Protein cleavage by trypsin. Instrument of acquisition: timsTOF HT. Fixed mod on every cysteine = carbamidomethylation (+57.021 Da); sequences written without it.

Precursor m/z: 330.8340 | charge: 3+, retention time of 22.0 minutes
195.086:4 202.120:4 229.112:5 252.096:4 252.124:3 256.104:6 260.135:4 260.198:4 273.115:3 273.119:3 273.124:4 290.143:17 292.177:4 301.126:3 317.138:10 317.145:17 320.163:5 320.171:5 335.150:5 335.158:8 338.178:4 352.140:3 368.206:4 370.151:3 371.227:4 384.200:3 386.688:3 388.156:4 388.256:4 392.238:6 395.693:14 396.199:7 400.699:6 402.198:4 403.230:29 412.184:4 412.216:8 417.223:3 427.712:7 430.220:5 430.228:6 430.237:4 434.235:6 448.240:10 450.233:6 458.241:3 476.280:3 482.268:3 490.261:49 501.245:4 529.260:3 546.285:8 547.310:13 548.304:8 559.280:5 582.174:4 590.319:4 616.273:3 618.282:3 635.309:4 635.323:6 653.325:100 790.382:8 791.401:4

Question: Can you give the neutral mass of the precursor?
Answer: By the relation M = (m/z − 1.00728) × 3, M is 989.480 Da.

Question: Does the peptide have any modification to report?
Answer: Negative.

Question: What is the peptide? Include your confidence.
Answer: TVHYSLDR
Estimated probability: 90%

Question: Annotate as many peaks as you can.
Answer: 290.143 (y2+), 403.230 (y3+), 202.120 (y3++), 490.261 (y4+), 653.325 (y5+), 790.382 (y6+), 395.693 (y6++), 338.178 (b3+), 501.245 (b4+), 273.119 (y2-NH3+), 635.309 (y5-H2O+), 386.688 (y6-H2O++), 320.171 (b3-H2O+), 301.126 (internal-HY)

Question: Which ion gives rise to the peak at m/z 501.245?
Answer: m/z 501.245 is assigned as b4+, that is, the first 4 residues (TVHY), charge 1+.

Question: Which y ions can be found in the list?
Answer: y2, y3, y4, y5 and y6.

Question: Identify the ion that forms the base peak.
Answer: m/z 653.325 = y5+; the last 5 residues (YSLDR), charge 1+.